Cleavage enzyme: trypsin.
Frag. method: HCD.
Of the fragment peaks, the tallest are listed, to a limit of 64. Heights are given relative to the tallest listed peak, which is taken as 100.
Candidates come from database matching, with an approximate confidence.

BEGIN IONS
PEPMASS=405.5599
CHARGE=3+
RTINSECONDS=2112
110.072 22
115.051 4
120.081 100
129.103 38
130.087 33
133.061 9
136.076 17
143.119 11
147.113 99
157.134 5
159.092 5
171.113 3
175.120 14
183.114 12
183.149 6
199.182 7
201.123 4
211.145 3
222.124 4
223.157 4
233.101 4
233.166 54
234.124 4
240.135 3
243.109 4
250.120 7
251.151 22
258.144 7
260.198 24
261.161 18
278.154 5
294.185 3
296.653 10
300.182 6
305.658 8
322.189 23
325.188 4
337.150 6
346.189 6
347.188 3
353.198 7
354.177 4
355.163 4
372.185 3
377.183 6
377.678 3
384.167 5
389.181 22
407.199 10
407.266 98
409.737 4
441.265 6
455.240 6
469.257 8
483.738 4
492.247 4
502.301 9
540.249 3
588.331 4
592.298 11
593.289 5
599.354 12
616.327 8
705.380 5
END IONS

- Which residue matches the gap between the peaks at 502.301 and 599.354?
  Subtraction gives 97.053, which matches the residue mass of proline (P) (97.053).

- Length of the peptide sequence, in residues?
  It has 10 residues.

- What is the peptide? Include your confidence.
  1) LHAFFPLNQK - 0.99

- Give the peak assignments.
  Imm-H = 110.07, Imm-F = 120.08, y1-18 = 129.10, y1-17 = 130.09, y1 = 147.11, PL-28 internal = 183.15, PL internal = 211.15, a2 = 223.16, NQ internal = 243.11, b2 = 251.15, y2-17 = 258.14, y5^2 = 300.18, b3 = 322.19, PLN internal = 325.19, y3-17 = 372.19, a4 = 441.27, b4 = 469.26, y4 = 502.30, a5 = 588.33, y5 = 599.35, b5 = 616.33

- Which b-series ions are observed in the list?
  b2, b3, b4 and b5.